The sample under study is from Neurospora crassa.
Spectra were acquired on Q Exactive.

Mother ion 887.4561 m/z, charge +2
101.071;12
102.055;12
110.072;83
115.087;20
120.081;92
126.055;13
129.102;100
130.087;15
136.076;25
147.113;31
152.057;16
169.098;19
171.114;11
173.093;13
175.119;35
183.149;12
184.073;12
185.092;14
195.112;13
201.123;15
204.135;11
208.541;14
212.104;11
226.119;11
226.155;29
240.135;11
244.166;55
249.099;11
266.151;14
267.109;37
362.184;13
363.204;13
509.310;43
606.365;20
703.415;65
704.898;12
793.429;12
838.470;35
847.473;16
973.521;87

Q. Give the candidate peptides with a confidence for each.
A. HEIEKRPT[+79.9663]PPPPAPK
Posterior probability: 99%

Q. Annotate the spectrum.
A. 129.102 = y1-H2O; 973.521 = b8-H3PO4; 110.072 = H immonium; 703.415 = y7; 244.166 = y2; 509.310 = y5; 267.109 = b2; 838.470 = parent-H3PO4(2+); 147.113 = y1; 226.155 = y2-H2O; 606.365 = y6; 169.098 = internal PA; 130.087 = y1-NH3; 266.151 = internal PPA; 362.184 = b3-H2O; 195.112 = internal PP; 363.204 = internal PPPA; 793.429 = b6; 102.055 = E immonium; 249.099 = b2-H2O

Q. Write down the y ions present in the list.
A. y1, y2, y5, y6 and y7.

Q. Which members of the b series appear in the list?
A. b2 and b6.

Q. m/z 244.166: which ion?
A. For m/z 244.166, the assignment is y2: the last 2 residues (PK), charge 1+.